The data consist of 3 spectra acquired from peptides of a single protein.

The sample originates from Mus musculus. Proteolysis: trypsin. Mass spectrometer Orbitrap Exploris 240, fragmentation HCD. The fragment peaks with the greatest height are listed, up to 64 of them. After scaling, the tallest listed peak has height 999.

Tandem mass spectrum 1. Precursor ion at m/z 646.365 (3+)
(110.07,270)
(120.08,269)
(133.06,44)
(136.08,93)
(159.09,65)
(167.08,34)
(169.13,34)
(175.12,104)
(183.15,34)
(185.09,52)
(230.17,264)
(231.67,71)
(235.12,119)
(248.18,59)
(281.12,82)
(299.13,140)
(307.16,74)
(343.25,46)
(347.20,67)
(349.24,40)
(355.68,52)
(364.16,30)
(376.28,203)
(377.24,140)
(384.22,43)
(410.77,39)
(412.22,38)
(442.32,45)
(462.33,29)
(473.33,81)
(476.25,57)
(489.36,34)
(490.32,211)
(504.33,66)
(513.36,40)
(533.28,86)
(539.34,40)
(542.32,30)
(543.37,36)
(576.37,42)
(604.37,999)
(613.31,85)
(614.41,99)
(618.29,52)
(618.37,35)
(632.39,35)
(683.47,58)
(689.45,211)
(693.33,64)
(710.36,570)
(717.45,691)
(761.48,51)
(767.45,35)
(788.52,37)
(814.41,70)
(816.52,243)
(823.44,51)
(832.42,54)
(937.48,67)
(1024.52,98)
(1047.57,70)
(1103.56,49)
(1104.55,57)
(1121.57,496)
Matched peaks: 175.12 (y1+) | 347.20 (y3+) | 476.25 (y4+) | 613.31 (y5+) | 307.16 (y5++) | 710.36 (y6+) | 355.68 (y6++) | 823.44 (y7+) | 937.48 (y8+) | 1024.52 (y9+) | 1121.57 (y10+) | 377.24 (b1+) | 490.32 (b2+) | 604.37 (b3+) | 717.45 (b4+) | 816.52 (b5+) | 693.33 (y6-NH3+) | 1103.56 (y10-H2O+) | 1104.55 (y10-NH3+) | 349.24 (a1+) | 462.33 (a2+) | 576.37 (a3+) | 689.45 (a4+) | 788.52 (a5+) | 167.08 (PS-H2O internal) | 185.09 (PS internal) | 235.12 (PH internal) | 281.12 (PSN-H2O internal) | 299.13 (PSN internal) | 364.16 (PHE internal) | 412.22 (PSNL internal) | 110.07 (H immonium) | 120.08 (F immonium) | 230.17 (intact tag)
Match: (+229.16)-FINLVPSNLPHEATR
Match confidence: confident, 99%

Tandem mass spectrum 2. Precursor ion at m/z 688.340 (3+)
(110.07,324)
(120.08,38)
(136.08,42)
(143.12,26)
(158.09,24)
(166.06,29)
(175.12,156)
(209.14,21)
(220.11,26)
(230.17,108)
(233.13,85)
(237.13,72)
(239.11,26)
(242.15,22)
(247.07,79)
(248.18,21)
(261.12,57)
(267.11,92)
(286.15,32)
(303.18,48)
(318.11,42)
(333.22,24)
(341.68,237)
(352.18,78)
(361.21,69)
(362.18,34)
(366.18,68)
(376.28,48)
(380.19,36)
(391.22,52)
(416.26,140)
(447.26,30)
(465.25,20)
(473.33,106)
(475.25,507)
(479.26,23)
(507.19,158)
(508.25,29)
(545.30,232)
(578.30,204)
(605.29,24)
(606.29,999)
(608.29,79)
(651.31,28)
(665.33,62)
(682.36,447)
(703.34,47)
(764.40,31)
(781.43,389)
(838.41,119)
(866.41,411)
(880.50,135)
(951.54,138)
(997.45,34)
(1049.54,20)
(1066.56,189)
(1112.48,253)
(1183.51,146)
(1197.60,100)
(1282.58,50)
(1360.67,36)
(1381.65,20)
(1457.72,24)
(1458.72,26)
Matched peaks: 175.12 (y1+) | 303.18 (y2+) | 416.26 (y3+) | 545.30 (y4+) | 682.36 (y5+) | 341.68 (y5++) | 781.43 (y6+) | 391.22 (y6++) | 880.50 (y7+) | 951.54 (y8+) | 1066.56 (y9+) | 1197.60 (y10+) | 1360.67 (y11+) | 1457.72 (y12+) | 361.21 (b1+) | 475.25 (b2+) | 606.29 (b3+) | 703.34 (b4+) | 866.41 (b5+) | 997.45 (b6+) | 1112.48 (b7+) | 1183.51 (b8+) | 1282.58 (b9+) | 1381.65 (b10+) | 158.09 (y1-NH3+) | 286.15 (y2-NH3+) | 665.33 (y5-NH3+) | 764.40 (y6-NH3+) | 1049.54 (y9-NH3+) | 333.22 (a1+) | 447.26 (a2+) | 578.30 (a3+) | 838.41 (a5+) | 209.14 (VH-CO internal) | 233.13 (PY-CO internal) | 237.13 (VH internal) | 239.11 (HE-CO internal) | 242.15 (IQ internal) | 247.07 (MD internal) | 261.12 (PY internal) | 267.11 (HE internal) | 318.11 (MDA internal) | 362.18 (HEI-H2O internal) | 366.18 (VHE internal) | 380.19 (HEI internal) | 465.25 (VVHE internal) | 479.26 (VHEI internal) | 507.19 (PYMD internal) | 508.25 (HEIQ internal) | 110.07 (H immonium) | 136.08 (Y immonium) | 230.17 (intact tag) | 1458.72 (y12+ M+1)
Match: (+229.16)-MNMPYMDAVVHEIQR
Match confidence: confident, 99%

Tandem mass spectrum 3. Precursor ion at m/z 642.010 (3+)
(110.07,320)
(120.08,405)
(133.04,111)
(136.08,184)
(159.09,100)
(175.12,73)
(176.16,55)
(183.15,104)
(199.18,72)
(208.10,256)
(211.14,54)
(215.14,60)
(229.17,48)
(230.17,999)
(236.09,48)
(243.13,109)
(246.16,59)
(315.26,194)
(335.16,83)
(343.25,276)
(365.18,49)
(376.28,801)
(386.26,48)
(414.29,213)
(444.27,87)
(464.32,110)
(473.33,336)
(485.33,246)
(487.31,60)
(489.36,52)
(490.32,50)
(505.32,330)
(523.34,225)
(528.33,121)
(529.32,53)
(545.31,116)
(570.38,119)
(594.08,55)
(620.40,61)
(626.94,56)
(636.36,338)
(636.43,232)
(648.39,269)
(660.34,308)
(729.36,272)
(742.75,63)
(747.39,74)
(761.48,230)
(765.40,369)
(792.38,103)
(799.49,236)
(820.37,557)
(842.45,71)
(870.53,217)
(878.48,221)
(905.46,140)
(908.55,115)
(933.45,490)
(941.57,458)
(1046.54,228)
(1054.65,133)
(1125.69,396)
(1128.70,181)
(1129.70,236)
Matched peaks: 376.28 (y1+) | 505.32 (y2+) | 636.36 (y3+) | 765.40 (y4+) | 878.48 (y5+) | 444.27 (b2+) | 545.31 (b3+) | 660.34 (b4+) | 820.37 (b5+) | 933.45 (b6+) | 1046.54 (b7+) | 487.31 (y2-H2O+) | 747.39 (y4-H2O+) | 792.38 (a5+) | 905.46 (a6+) | 133.04 (C(cam) immonium) | 230.17 (intact tag)
Match: (+229.16)-DVTDC(+57.02)LLIEMEK(+229.16)
Match confidence: confident, 99%
Likely also present: (+229.16)-IAAYLFK(+229.16) (2+), giving 414.29 (b2+) | 485.33 (b3+) | 523.34 (y2+) | 636.43 (y3+) | 648.39 (b4+) | 761.48 (b5+) | 799.49 (y4+) | 870.53 (y5+) | 908.55 (b6+) | 941.57 (y6+)

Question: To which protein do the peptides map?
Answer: Cytochrome P450 2E1 (Cyp2e1, Q05421).

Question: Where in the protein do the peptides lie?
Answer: DVTDCLLIEMEK (264-275), MNMPYMDAVVHEIQR (345-359), FINLVPSNLPHEATR (360-374).

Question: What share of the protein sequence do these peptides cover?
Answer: Together they cover 42 out of 493 residues (9%).